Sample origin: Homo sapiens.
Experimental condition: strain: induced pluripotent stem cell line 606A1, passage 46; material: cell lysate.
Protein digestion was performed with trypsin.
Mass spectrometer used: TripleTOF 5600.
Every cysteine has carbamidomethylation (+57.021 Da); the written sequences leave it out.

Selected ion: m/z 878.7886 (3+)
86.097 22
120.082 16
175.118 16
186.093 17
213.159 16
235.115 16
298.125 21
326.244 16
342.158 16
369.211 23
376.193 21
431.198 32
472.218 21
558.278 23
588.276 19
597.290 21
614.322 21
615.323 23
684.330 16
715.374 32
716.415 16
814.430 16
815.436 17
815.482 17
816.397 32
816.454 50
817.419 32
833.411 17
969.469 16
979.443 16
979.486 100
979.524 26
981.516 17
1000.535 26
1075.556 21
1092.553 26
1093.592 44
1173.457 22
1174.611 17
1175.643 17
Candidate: IVLQVDFPSPAFDIIYTTPQVDR (90%)
Elemental formula: C123H188N28O36; Precursor mass error: -11.4 ppm; Share of listed intensity explained: 34%; Bonds covered: 8 of 22; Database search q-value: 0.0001; Protein: Phosphatidylinositol 4-phosphate 3-kinase C2 domain-containing subunit alpha (PIK3C2A, O00443); Organism: Homo sapiens; Observed mass: 2633.344 Da; Residues whose order the peaks leave open: I1-V2, Q4-F7, P8-I14, Y16-T17, P19-D22
Annotation: imm L/I = 86.097; imm F = 120.082; y1 = 175.118; b2 = 213.159; b3 = 326.244; y5-NH3 = 597.290; y5 = 614.322; y6 = 715.374; b7 = 815.482; y8 = 979.486; y9-NH3 = 1075.556; y9 = 1092.553